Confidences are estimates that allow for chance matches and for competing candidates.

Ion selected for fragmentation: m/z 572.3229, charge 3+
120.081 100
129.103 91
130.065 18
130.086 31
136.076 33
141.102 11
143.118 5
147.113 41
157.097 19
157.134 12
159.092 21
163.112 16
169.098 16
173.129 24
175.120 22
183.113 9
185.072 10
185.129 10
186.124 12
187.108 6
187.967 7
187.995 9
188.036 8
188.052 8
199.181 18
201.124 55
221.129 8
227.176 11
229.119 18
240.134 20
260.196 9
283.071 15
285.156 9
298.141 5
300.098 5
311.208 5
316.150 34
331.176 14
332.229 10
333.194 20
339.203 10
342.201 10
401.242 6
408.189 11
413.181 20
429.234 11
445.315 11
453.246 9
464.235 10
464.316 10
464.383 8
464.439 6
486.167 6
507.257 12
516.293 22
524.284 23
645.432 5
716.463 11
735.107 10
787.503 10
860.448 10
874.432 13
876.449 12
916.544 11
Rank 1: PAAVNAFQEAASLLGKK
Estimated confidence: 99%
Molecular formula: C77H127N21O23
Mass error: +3.2 ppm
Matched intensity: 43%
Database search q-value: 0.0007
Observed mass: 1713.947 Da
Cleavage: one end was not made by the enzyme
Order not shown by the fragments: P1-A2, F7-Q8, S12-L13, G15-K16
Ion assignments:
- imm(F), 120.081
- y1-18, 129.103
- y1, 147.113
- y1-17, 130.086
- b6, 524.284
- y15(3+), 516.293
- b3, 240.134
- b2, 169.098
- b6-17, 507.257
- y4, 445.315
- y7, 716.463
- y9, 916.544
- a2, 141.102
- y3, 332.229
- b4, 339.203
- y8, 787.503
- b5, 453.246
- int. AVN, 285.156
- a4, 311.208
- y6, 645.432

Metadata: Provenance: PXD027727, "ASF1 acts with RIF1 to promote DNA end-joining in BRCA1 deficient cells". This one is from Homo sapiens. Proteins were subjected to digestion with trypsin. Setup: Q Exactive HF, HCD.